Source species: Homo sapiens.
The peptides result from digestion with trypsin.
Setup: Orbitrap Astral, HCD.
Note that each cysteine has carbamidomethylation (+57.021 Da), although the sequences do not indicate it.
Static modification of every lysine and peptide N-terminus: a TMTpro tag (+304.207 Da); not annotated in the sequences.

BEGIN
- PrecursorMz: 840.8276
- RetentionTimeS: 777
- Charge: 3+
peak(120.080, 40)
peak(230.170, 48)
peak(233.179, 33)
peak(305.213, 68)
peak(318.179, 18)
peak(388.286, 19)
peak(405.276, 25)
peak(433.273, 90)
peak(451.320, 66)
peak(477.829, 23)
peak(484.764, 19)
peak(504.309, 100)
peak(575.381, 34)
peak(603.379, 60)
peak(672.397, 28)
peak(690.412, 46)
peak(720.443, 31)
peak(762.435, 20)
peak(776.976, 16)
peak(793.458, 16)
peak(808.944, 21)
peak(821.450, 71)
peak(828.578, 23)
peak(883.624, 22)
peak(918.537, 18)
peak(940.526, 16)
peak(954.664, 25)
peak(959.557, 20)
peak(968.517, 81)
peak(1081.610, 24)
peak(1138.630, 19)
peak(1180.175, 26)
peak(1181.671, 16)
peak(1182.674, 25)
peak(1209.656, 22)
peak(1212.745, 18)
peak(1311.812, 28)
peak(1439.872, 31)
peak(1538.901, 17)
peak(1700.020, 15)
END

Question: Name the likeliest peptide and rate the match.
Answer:
- QAVSMFLGAVEEAKK (prob. 99%)

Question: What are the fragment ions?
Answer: 451.320 y1 | 883.624 y2 | 954.664 y3 | 477.829 y3 2+ | 1212.745 y5 | 1311.812 y6 | 1439.872 y8 | 720.443 y8 2+ | 776.976 y9 2+ | 1700.020 y10 | 959.557 y12 2+ | 433.273 b1 | 504.309 b2 | 603.379 b3 | 690.412 b4 | 821.450 b5 | 968.517 b6 | 1081.610 b7 | 1138.630 b8 | 1209.656 b9 | 672.397 b4-H2O | 405.276 a1 | 575.381 a3 | 793.458 a5 | 940.526 a6 | 1181.671 a9 | 318.179 int FLG | 762.435 int EEAK | 120.080 imm F | 305.213 intact tag

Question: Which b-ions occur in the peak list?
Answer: b1, b2, b3, b4, b5, b6, b7, b8 and b9.

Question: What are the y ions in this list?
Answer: y1, y2, y3, y5, y6, y8, y9, y10 and y12.

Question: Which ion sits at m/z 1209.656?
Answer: The signal at m/z 1209.656 is annotated b9: the first 9 residues (QAVSMFLGA), charge 1+.

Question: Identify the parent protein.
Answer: Alpha-aminoadipic semialdehyde dehydrogenase (ALDH7A1, P49419), residues 376 to 390.